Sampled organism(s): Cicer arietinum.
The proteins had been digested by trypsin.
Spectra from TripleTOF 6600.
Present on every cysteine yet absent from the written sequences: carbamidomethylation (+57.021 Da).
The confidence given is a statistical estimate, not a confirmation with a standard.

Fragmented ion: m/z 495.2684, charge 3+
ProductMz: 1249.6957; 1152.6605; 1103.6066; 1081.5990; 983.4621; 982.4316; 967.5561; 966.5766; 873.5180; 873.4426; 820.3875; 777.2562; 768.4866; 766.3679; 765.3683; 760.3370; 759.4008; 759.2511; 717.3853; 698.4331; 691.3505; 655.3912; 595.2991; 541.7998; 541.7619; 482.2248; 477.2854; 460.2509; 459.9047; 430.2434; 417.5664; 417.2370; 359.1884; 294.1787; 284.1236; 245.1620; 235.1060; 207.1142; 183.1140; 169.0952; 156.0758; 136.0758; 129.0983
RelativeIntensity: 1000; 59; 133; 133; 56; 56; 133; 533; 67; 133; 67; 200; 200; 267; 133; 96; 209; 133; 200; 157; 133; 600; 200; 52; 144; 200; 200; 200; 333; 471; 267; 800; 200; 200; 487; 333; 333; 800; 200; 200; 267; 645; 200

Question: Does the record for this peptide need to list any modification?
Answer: No.

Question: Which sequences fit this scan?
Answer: {"YAPADPTLPKPWK": "99%"}

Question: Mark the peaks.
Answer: 430.2434 (y3+), 655.3912 (y5+), 768.4866 (y6+), 966.5766 (y8+), 1081.5990 (y9+), 1152.6605 (y10+), 1249.6957 (y11+), 417.2370 (y11+++), 235.1060 (b2+), 207.1142 (a2+), 169.0952 (int AP), 284.1236 (int PAD), 482.2248 (int PADPT), 136.0758 (immonium Y)